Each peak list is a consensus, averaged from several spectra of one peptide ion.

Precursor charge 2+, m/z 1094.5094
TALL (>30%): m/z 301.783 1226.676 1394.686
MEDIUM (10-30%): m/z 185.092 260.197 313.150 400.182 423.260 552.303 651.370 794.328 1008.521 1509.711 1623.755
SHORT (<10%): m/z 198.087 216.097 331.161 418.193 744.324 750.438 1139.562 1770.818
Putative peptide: TTQSFNDPASMEEVVEYLK
How sure: 0.99
Chemical formula: C95H146N22O35S
Calculated mass: 2187.0042 Da
Backbone bonds with an ion: 12 of 18
Organism: Escherichia coli
Residues whose order the peaks leave open: T1-Q3, P8-S10, L18-K19
Matched peaks: b2-H2O at 185.09, internal-QS-H2O at 198.09, internal-QS at 216.10, y2 at 260.20, b3-H2O at 313.15, b3 at 331.16, b4-H2O at 400.18, b4 at 418.19, y3 at 423.26, y4 at 552.30, y5 at 651.37, y6 at 750.44, b7 at 794.33, y8 at 1008.52, y9 at 1139.56, y12 at 1394.69, y13 at 1509.71, y14 at 1623.76, y15 at 1770.82

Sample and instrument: The sample analysed here came from Escherichia coli. The fragmentation method was HCD.